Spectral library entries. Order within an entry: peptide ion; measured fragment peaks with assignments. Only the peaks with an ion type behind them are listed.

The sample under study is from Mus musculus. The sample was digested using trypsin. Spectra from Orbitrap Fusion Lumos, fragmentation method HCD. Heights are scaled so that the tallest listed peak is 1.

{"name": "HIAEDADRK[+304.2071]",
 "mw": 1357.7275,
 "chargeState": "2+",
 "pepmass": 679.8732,
 "mz": [1221.677,1108.594,1091.567,1037.558,1020.532,908.515,908.423,891.489,793.487,776.459,752.322,705.422,671.359,670.867,611.342,607.422,590.396,566.258,554.801,454.760,451.324,451.231,397.247,322.188,304.177,251.151,223.156,110.071],
 "y": [0.26,0.98,0.17,0.12,0.03,0.10,0.16,0.04,0.22,0.05,0.18,0.04,0.19,0.09,0.13,0.29,0.07,0.11,0.11,0.12,0.15,0.06,0.25,0.08,0.16,0.51,1.00,0.41],
 "ion": ["y_8","y_7","y_7-NH3","y_6","y_6-NH3","y_5","b_8","y_5-NH3","y_4","y_4-NH3","b_7","y_3-NH3","precursor-NH3++","precursor-H2O++","y_8++","y_2","y_2-NH3","b_5","y_7++","y_5++","y_1","b_4","y_4++","b_3","b_3-H2O","b_2","a_2","immonium H"]}
Confidence: confident, 99%